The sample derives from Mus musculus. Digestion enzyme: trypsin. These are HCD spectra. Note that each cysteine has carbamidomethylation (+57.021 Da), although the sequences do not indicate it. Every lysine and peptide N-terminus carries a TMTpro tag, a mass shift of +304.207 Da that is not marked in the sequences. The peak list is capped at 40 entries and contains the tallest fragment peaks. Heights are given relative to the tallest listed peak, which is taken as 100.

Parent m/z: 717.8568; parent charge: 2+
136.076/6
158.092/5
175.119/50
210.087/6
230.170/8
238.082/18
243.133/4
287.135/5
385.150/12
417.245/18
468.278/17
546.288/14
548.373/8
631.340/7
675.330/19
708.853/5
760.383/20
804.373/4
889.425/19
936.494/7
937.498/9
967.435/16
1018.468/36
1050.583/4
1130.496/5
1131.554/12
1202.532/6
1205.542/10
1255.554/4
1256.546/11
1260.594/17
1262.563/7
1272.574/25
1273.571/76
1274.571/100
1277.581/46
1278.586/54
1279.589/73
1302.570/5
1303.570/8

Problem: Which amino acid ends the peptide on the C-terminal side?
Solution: That is arginine (R).

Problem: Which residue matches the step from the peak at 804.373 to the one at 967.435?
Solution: Gap 163.062: tyrosine (Y), residue mass 163.063.

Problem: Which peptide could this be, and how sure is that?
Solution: YYEEELER (prob. 99%)

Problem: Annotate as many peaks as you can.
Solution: 136.076 immonium Y, 158.092 y(1)-NH3, 175.119 y(1), 287.135 y(2)-NH3, 417.245 y(3), 468.278 b(1), 546.288 y(4), 631.340 b(2), 675.330 y(5), 708.853 precursor-H2O++, 760.383 b(3), 804.373 y(6), 889.425 b(4), 967.435 y(7), 1018.468 b(5), 1131.554 b(6), 1260.594 b(7)

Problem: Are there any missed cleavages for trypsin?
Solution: None.

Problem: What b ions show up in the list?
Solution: b1, b2, b3, b4, b5, b6 and b7.

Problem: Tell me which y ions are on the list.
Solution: y1, y3, y4, y5, y6 and y7.